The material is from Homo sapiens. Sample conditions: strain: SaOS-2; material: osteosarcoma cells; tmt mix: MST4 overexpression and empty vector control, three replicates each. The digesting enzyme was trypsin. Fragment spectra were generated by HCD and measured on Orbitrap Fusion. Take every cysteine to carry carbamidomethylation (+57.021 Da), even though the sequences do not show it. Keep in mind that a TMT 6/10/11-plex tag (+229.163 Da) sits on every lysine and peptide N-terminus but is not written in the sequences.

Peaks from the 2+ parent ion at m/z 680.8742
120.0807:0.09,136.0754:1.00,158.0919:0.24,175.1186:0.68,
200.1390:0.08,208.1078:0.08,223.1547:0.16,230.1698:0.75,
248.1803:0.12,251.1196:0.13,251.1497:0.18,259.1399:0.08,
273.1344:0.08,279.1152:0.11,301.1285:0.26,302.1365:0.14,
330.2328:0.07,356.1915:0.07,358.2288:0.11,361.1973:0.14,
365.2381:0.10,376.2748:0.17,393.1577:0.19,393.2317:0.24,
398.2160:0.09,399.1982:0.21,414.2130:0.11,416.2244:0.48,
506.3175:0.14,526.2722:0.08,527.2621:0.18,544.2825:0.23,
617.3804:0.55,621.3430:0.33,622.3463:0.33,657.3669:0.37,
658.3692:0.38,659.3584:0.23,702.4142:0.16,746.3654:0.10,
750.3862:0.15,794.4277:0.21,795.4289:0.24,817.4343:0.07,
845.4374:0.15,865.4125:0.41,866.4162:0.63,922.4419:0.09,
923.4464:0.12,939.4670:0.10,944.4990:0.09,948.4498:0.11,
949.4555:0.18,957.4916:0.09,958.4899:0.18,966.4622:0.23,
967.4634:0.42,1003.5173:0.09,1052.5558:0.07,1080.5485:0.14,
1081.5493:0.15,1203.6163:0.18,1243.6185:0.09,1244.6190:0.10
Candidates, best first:
* QWDSVVLER, probability 90%
Calculated monoisotopic mass: 1359.7350 Da; Precursor mass error: -0.8 ppm; Explained intensity: 19%; Bonds covered: 7 of 8; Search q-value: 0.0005; Species: Homo sapiens; Measured neutral mass: 1359.734 Da; Residues the ladder does not order: L7-E8
Explained peaks: y1-17 (158.0919), y1 (175.1186), cleaved tag (230.1698), a1 (330.2328), b1 (358.2288), y6 (702.4142), b4 (746.3654), y7 (817.4343), b5 (845.4374), b6 (944.4990), y8 (1003.5173)